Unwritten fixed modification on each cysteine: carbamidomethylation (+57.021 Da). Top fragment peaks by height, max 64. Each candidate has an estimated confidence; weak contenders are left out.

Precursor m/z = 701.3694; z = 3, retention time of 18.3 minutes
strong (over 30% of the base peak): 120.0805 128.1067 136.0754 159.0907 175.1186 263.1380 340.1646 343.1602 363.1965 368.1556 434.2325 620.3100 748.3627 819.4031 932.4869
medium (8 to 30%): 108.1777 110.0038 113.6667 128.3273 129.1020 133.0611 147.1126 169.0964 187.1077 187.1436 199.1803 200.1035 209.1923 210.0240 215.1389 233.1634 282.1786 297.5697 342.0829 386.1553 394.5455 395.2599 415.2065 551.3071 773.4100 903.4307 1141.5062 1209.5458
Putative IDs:
- LTVSPAIGTDSQLAQWASTR (confidence 90%)
Mods: none | Calculated mass: 2101.0804 Da | Bond coverage: 8 of 19 | From protein: Myosin-I heavy chain (myoI, Q9U1M8) | Location: 1844-1863 | Neutral mass: 2101.086 Da | Stretches of unproven order: L1-T2, V3-Q12, S18-T19
Assignments: W immonium = 159.0907, PA internal = 169.0964, y1 = 175.1186, VS internal = 187.1077, a2 = 187.1436, AQ internal = 200.1035, b2 = 215.1389, PAI internal = 282.1786, y3 = 363.1965, y4 = 434.2325, b6-18 = 551.3071, y5 = 620.3100, y6 = 748.3627, y7 = 819.4031, y8 = 932.4869

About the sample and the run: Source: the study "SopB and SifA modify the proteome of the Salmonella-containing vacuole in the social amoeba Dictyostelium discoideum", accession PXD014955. Species in the dataset: Dictyostelium discoideum and Salmonella enterica subsp. enterica serovar Typhimurium str. 14028S. Sample details: fraction: gel slice 1. The protease here was trypsin. For these measurements the instrument was Q Exactive and fragmentation was done by HCD.